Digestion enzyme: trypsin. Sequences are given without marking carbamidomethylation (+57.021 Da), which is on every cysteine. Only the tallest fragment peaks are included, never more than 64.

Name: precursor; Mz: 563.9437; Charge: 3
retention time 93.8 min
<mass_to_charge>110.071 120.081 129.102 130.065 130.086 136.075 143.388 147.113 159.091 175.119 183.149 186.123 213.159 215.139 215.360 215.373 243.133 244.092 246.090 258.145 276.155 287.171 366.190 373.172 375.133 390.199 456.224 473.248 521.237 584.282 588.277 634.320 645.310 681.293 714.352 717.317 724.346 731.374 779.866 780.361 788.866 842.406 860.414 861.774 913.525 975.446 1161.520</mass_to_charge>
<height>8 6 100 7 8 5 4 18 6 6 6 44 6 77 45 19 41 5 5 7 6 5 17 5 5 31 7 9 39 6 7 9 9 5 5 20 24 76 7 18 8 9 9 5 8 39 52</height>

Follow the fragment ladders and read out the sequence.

The precursor at m/z 563.9437, charge 3+, has a neutral mass of 1688.809 Da.

From the C-terminus, the y series, with water plus one proton (19.018) as its origin:
y1 147.113: +128.095 = K
y2 276.155: +129.042 = E
y3 390.199: +114.044 = N
y4 521.237: +131.038 = M
y5 634.320: +113.083 = L/I
y6 731.374: +97.054 = P
y7 860.414: +129.040 = E
y8 975.446: +115.032 = D
y9 1161.520: +186.074 = W
Last y ion to MH+: 528.30 = unidentified residues

From these steps alone: [528.30 Da]WDEPLMNEK. L is written for L/I.

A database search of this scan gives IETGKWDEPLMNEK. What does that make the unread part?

Gap 528.30 -> IETGK (528.291)
Total: 1688.808 Da calculated, 1688.809 Da from the precursor.

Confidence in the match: very strong
Fragment ions:
- 129.10: y1-H2O+
- 130.09: y1-NH3+
- 147.11: y1+
- 159.09: W immonium
- 186.12: internal GK
- 215.14: a2+
- 243.13: b2+
- 244.09: internal NE
- 246.09: internal MN
- 258.15: y2-H2O+
- 276.16: y2+
- 287.17: internal TGK
- 366.19: y6++
- 373.17: y3-NH3+
- 375.13: internal MNE
- 390.20: y3+
- 456.22: internal PLMN
- 473.25: internal TGKW
- 521.24: y4+
- 634.32: y5+
- 645.31: y10++
- 714.35: y6-NH3+
- 724.35: y12++
- 731.37: y6+
- 779.87: y13-H2O++
- 780.36: y13-NH3++
- 788.87: y13++
- 842.41: y7-H2O+
- 860.41: y7+
- 975.45: y8+
- 1161.52: y9+